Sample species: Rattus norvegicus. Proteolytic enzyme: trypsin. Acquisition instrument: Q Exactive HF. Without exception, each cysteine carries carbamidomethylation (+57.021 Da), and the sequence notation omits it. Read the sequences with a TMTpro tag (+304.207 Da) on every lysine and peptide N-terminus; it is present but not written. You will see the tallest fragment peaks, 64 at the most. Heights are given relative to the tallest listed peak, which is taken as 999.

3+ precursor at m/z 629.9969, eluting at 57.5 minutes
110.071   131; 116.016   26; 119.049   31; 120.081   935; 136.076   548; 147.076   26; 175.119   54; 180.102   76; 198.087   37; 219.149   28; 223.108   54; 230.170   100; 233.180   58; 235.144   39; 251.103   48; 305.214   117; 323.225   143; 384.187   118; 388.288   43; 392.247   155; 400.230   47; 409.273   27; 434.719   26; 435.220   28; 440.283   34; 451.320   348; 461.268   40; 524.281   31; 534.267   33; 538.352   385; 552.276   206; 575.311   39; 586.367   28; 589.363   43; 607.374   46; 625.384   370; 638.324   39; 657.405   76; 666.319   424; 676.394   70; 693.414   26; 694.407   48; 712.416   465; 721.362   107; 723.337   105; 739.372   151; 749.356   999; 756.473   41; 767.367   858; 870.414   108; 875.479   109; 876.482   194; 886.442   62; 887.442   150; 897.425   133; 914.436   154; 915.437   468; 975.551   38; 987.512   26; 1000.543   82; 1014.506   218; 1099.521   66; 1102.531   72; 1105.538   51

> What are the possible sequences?
1. SCNTFVYSSSK [99%]

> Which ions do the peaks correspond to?
  451.32 y1
  538.35 y2
  625.38 y3
  712.42 y4
  875.48 y5
  392.25 b1
  552.28 b2
  666.32 b3
  767.37 b4
  914.44 b5
  607.37 y3-H2O
  694.41 y4-H2O
  534.27 b2-H2O
  749.36 b4-H2O
  524.28 a2
  638.32 a3
  739.37 a4
  886.44 a5
  223.11 YS-CO internal
  251.10 YS internal
  120.08 immonium F
  136.08 immonium Y
  305.21 tag ion

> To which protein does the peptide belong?
Serine/threonine-protein phosphatase 2A 55 kDa regulatory subunit B alpha isoform (Ppp2r2a, P36876), residues 238 to 248.

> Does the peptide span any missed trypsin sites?
None present.